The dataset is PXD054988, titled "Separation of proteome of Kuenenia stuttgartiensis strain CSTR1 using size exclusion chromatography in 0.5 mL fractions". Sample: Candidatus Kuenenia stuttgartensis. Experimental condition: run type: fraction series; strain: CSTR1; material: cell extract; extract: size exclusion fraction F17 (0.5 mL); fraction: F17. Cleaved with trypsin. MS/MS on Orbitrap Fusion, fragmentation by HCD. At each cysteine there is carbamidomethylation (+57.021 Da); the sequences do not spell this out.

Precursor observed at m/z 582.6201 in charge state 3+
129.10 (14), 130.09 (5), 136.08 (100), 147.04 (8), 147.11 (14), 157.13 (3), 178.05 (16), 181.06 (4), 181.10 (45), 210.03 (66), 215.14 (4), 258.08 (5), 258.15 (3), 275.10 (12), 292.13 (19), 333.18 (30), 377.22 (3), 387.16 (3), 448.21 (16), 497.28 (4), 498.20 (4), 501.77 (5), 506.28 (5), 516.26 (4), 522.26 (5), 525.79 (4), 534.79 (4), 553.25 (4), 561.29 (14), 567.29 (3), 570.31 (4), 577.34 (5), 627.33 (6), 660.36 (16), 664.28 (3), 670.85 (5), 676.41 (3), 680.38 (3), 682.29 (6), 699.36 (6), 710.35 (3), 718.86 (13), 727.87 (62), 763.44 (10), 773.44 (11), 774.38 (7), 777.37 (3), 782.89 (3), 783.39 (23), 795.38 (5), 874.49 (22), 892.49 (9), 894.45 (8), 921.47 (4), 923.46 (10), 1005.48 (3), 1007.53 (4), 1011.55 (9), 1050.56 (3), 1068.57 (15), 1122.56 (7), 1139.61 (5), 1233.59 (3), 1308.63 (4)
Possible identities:
  YQGGSNAGHTIVIDGEK [secure]
Modifications: none
Molecular formula: C74H116N22O27
Theoretical neutral mass: 1744.8380 Da
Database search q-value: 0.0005
Protein match: Adenylosuccinate synthetase (purA, Q1PYE7)
Position in protein: 34-50
Organism: Kuenenia stuttgartiensis
Measured neutral mass: 1744.838 Da
Peak identities: 147.11 (y1), 333.18 (y3), 448.21 (y4), 561.29 (y5), 660.36 (y6), 773.44 (y7), 874.49 (y8), 1011.55 (y9), 506.28 (y9++), 1068.57 (y10), 534.79 (y10++), 1139.61 (y11), 570.31 (y11++), 627.33 (y12++), 670.85 (y13++), 699.36 (y14++), 727.87 (y15++), 292.13 (b2), 129.10 (y1-H2O), 130.09 (y1-NH3), 258.15 (y2-H2O), 497.28 (y9-H2O++), 1050.56 (y10-H2O), 525.79 (y10-H2O++), 718.86 (y15-H2O++), 782.89 (y16-H2O++), 783.39 (y16-NH3++), 275.10 (b2-NH3), 215.14 (int(TI)), 136.08 (imm. Y)